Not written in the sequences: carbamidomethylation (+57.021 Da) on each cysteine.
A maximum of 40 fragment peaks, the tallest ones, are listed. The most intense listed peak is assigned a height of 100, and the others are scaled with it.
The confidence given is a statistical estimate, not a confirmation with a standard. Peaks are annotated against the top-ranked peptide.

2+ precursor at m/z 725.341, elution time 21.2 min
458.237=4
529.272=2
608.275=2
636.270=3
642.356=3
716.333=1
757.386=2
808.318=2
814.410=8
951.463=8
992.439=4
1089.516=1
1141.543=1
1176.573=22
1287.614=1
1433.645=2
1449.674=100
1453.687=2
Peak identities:
458.237  y4
529.272  y5
608.275  a6
636.270  b6
642.356  y6
716.333  parent-H2O++
757.386  y7
808.318  b8
814.410  y8
951.463  y9
992.439  b10
1089.516  b11
1176.573  y11
1287.614  y12-H2O
1449.674  parent
Matches:
  SGEPQHGDLAPADR [99%]
Mods: none
Elemental formula: C59H92N20O23
Explained intensity: 96%
Bonds covered: 8 of 13
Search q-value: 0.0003
Protein match: Holliday junction branch migration complex subunit RuvB (ruvB, B8H454)
Species: Caulobacter vibrioides
Termini: one end was not made by the enzyme

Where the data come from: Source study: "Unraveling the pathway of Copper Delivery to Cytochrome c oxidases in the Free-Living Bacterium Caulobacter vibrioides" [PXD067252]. The biological material was derived from Caulobacter vibrioides NA1000. Sample details: strain: NA1000; material: whole cells. The proteins had been digested by trypsin. Spectra from timsTOF Pro.